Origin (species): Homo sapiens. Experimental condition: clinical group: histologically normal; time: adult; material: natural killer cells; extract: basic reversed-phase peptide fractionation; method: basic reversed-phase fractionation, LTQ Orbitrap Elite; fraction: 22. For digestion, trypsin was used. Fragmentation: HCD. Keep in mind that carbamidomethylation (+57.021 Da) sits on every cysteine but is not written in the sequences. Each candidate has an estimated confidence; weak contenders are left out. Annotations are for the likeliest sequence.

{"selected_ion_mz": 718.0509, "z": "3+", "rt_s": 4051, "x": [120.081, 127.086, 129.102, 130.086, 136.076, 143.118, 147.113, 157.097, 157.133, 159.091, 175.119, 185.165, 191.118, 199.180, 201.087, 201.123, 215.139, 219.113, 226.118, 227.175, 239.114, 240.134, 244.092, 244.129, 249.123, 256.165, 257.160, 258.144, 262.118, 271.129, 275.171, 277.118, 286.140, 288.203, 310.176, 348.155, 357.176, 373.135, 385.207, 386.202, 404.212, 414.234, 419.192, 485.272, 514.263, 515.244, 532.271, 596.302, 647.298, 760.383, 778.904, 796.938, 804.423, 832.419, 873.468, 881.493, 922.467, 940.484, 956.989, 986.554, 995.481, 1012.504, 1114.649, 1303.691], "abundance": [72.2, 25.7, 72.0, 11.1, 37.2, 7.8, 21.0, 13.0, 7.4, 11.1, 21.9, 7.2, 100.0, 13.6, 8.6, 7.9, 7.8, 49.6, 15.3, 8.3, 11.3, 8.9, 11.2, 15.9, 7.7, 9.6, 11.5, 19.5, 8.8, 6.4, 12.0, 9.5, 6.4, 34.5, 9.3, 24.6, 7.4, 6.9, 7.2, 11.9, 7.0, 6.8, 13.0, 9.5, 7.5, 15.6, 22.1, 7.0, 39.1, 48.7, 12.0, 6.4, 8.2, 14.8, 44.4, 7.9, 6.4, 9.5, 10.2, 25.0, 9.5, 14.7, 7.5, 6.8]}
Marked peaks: {"191.118": "a2", "120.081": "imm(F)", "129.102": "y1-H2O", "219.113": "b2", "760.383": "y6", "873.468": "y7", "647.298": "y5", "136.076": "imm(Y)", "986.554": "y8", "348.155": "b3", "532.271": "y4", "147.113": "y1", "258.144": "y2-NH3", "244.129": "internal DK", "515.244": "y4-NH3", "832.419": "b8", "199.180": "internal LL-CO", "419.192": "b4", "275.171": "y2", "386.202": "y3-H2O", "257.160": "y2-H2O", "244.092": "internal DQ", "130.086": "y1-NH3", "277.118": "internal FE", "995.481": "b9", "201.087": "internal EA", "227.175": "internal LL", "804.423": "a8", "249.123": "internal FE-CO", "514.263": "y4-H2O", "357.176": "internal LDQ", "404.212": "y3", "373.135": "internal DQE", "414.234": "internal AVDK", "1303.691": "y10-NH3", "286.140": "internal AVD"}
Proposed peptide: AFEAVDKAYK[Carbamyl]LLLDQEQK, 0.95
Modifications: carbamylation on K10; Chemical formula: C97H154N24O31; Source protein: DnaJ homolog subfamily C member 8 (DNAJC8, O75937); Residues: 99-116; Species: Homo sapiens; Neutral mass: 2151.131 Da; Residues whose order the peaks leave open: A1-F2, V5-A8